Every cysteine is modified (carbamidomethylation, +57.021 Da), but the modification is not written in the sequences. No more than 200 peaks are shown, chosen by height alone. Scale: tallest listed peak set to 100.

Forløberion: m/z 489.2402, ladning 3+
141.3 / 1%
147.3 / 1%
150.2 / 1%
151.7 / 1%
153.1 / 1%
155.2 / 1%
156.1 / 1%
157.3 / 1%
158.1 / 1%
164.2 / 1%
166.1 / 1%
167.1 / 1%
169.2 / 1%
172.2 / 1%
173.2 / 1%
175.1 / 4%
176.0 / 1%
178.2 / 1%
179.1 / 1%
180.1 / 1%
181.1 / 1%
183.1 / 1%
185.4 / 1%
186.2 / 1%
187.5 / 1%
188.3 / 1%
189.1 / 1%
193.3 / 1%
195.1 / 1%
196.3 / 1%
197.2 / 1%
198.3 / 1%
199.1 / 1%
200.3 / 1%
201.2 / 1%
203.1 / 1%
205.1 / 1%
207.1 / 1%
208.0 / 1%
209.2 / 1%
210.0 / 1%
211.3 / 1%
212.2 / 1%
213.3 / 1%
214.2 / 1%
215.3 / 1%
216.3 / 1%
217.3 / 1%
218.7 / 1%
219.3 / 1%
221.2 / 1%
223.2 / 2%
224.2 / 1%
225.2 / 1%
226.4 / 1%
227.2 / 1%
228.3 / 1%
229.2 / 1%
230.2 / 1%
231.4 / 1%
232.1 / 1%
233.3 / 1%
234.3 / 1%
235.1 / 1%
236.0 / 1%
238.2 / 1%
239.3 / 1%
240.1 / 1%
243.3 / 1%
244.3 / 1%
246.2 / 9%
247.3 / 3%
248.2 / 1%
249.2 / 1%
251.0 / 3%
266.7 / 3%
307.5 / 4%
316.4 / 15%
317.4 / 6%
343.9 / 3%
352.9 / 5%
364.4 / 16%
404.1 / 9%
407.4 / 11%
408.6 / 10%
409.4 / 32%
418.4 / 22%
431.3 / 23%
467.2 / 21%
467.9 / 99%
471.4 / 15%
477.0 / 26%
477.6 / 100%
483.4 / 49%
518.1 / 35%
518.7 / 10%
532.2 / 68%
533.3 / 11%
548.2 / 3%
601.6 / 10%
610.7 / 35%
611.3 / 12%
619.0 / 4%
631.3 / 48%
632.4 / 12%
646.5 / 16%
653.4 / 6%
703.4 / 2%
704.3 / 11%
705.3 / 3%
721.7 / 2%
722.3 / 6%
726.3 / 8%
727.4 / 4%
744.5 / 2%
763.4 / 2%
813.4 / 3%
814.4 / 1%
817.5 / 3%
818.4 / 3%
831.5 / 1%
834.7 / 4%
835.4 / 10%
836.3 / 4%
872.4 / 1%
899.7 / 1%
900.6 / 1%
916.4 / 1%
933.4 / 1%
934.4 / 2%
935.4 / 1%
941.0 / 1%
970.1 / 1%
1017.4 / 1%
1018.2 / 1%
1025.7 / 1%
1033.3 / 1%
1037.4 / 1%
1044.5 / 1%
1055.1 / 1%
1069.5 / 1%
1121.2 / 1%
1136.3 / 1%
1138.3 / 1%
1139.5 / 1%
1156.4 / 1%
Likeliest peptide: M[Oxidation]TNNASSIVTNAAR
P(correct): 99%
Alternative assignments: nothing close
Modified residues: oxidation on M1
Monoisotopic mass: 1464.6991 Da
Precursor mass error: -0.2 ppm
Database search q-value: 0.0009
Observed mass: 1464.699 Da
Residues the ladder does not order: M1-N4, N11-A12
Peaks accounted for: 175.1: y1; 246.2: y2; 266.7: y5²⁺; 316.4: y6²⁺; 407.4: y8-H2O²⁺; 409.4: b8-H2O²⁺; 418.4: b8²⁺; 431.3: y4; 467.9: b9²⁺; 477.0: b4; 483.4: parent-H2O³⁺; 518.1: b10²⁺; 532.2: y5; 533.3: y5 isotope; 548.2: b5; 610.7: b12²⁺; 631.3: y6; 632.4: y6 isotope; 646.5: b13²⁺; 704.3: b7-H2O; 722.3: b7; 744.5: y7; 817.5: b8-H2O; 818.4: b8-NH3; 835.4: b8; 836.3: b8 isotope

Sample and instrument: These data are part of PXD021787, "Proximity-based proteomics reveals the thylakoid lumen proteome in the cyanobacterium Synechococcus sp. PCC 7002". The study's record names Synechococcus sp. and Picosynechococcus sp. PCC 7002. The protease used was trypsin. Recorded on Q Exactive HF-X. Fragments were measured at unit resolution, so match them within 0.5 m/z.